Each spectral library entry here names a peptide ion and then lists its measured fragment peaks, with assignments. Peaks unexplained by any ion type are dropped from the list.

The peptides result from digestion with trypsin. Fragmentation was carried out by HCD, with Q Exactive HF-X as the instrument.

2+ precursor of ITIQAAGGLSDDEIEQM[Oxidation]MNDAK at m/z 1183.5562
- 101.073 18 [Q immonium]
- 129.104 14 [y1-H2O]
- 147.114 23 [y1]
- 187.146 30 [a2]
- 197.131 26 [b2-H2O]
- 200.105 34 [QA internal]
- 215.142 76 [b2]
- 218.152 37 [y2]
- 242.153 69 [IQ internal]
- 271.143 24 [QAA internal]
- 299.175 13 [AGGL internal]
- 310.216 65 [b3-H2O]
- 313.191 43 [IQA internal]
- 325.190 19 [TIQ-H2O internal]
- 333.180 31 [y3]
- 343.202 48 [TIQ internal]
- 384.228 22 [IQAA internal]
- 414.239 67 [TIQA internal]
- 447.225 49 [y4]
- 456.286 37 [b4]
- 499.333 15 [a5]
- 509.315 38 [b5-H2O]
- 527.325 53 [b5]
- 578.267 47 [y5]
- 580.354 39 [b6-H2O]
- 598.365 29 [b6]
- 655.384 15 [b7]
- 661.304 17 [y6-CH4SO]
- 694.399 35 [b8-H2O]
- 695.390 12 [b8-NH3]
- 712.410 40 [b8]
- 725.302 59 [y6]
- 807.480 19 [b9-H2O]
- 825.499 19 [b9]
- 836.337 20 [y7-NH3]
- 853.362 50 [y7]
- 918.409 20 [y8-CH4SO]
- 982.400 83 [y8]
- 1010.949 13 [y19-H2O^2]
- 1019.952 16 [y19^2]
- 1095.500 25 [y9]
- 1174.566 14 [precursor-H2O^2]
- 1224.544 20 [y10]
- 1339.554 27 [y11]
- 1454.597 31 [y12]
- 1477.635 32 [y13-CH4SO]
- 1541.629 100 [y13]
- 1654.710 22 [y14]
- 1704.763 28 [y16-CH4SO]
- 1711.732 36 [y15]
- 1768.762 74 [y16]
- 1775.803 15 [y17-CH4SO]
- 1839.805 38 [y17]
- 1910.841 20 [y18]
ID confidence: good

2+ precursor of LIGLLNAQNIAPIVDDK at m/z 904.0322
- 129.104 20 [y1-H2O]
- 130.088 9 [y1-NH3]
- 147.114 17 [y1]
- 199.183 71 [a2]
- 227.178 46 [b2]
- 262.142 18 [y2]
- 284.200 70 [b3]
- 310.217 37 [PIV internal]
- 369.290 29 [a4]
- 377.170 29 [y3]
- 397.286 37 [b4]
- 476.241 23 [y4]
- 607.393 9 [b6-NH3]
- 686.380 100 [y6]
- 757.420 63 [y7]
- 870.502 13 [y8]
- 984.549 23 [y9]
- 1095.583 13 [y10-NH3]
- 1112.609 45 [y10]
- 1183.640 22 [y11]
- 1297.693 41 [y12]
- 1410.772 29 [y13]
ID confidence: firm

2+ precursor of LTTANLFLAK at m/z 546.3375
- 120.082 9 [F immonium]
- 129.104 13 [y1-H2O]
- 130.088 8 [y1-NH3]
- 147.115 14 [y1]
- 187.147 100 [a2]
- 197.131 8 [b2-H2O]
- 200.142 3 [y2-H2O]
- 201.126 12 [y2-NH3]
- 215.142 46 [b2]
- 218.153 9 [y2]
- 298.180 8 [b3-H2O]
- 299.176 3 [ANL internal]
- 331.238 8 [y3]
- 375.208 3 [NLF internal]
- 430.261 3 [y8-H2O^2]
- 478.308 8 [y4]
- 591.394 3 [y5]
- 705.441 10 [y6]
- 776.475 11 [y7]
- 877.525 24 [y8]
- 978.572 10 [y9]
ID confidence: good